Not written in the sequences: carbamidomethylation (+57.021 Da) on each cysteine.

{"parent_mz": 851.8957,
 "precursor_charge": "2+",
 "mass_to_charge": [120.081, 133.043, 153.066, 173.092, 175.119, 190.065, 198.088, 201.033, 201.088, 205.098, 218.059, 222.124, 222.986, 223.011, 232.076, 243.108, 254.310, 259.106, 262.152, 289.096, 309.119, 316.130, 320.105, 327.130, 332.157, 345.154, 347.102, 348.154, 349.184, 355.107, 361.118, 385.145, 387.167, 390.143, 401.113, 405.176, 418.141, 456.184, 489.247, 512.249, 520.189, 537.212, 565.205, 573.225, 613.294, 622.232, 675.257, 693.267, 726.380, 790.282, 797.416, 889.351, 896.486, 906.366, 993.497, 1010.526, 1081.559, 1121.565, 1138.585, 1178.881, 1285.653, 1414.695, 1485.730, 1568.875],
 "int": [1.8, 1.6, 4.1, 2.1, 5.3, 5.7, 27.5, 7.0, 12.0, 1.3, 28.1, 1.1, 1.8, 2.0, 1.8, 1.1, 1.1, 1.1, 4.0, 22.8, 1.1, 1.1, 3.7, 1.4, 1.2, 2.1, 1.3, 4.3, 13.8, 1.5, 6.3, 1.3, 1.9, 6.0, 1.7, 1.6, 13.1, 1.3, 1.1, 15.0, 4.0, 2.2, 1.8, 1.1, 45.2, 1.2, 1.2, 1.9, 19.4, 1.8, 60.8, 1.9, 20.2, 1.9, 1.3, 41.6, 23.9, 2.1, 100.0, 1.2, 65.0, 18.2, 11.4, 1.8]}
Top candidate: GCAEFGANVAITYSSR
Conf.: confident, 99%
Formula: C72H111N21O25S
Precursor mass error: -0.7 ppm
Matched intensity: 88%
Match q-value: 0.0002
Stretches of unproven order: G1-C2
Ions assigned: y_1 +R (175.119), y_2 +S (262.152), y_3 +S (349.184), y_4 +Y (512.249), y_5 +T (613.294), y_6 +I (726.380), y_7 +A (797.416), y_8 +V (896.486), y_9 +N (1010.526), y_10 +A (1081.559), y_11 +G (1138.585), y_12 +F (1285.653), y_13 +E (1414.695), y_14 +A (1485.730), b_2 +GC (218.059), b_3 +A (289.096), b_4 +E (418.141), b_5 +F (565.205), b_6 +G (622.232), b_7 +A (693.267), y_3-NH3 (332.157), y_9-NH3 (993.497), y_11-NH3 (1121.565), b_7-H2O (675.257), b_8-NH3 (790.282), b_9-NH3 (889.351), a_2 (190.065), a_4 (390.143), a_5 (537.212), int(AE-CO) (173.092), int(AE) (201.088), int(FG) (205.098), int(CA) (232.076), int(GAN) (243.108), int(AEF) (348.154), int(CAE) (361.118), int(AEFG) (405.176), immonium F (120.081), immonium C(cam) (133.043)

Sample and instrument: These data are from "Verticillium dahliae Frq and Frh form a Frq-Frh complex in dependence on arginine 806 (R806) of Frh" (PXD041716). Taxon: Verticillium dahliae JR2. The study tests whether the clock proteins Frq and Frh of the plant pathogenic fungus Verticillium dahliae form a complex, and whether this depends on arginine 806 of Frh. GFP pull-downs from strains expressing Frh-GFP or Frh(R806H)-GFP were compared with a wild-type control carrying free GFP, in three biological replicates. Sample conditions: strain: JR2; material: mycelium; medium: simulated xylem medium; time: 2 days; extract: GFP pull-down eluate. Proteins were subjected to digestion with trypsin. Source instrument: Q Exactive HF. Where isotope peaks gave a fragment's charge, it was converted to its singly charged m/z.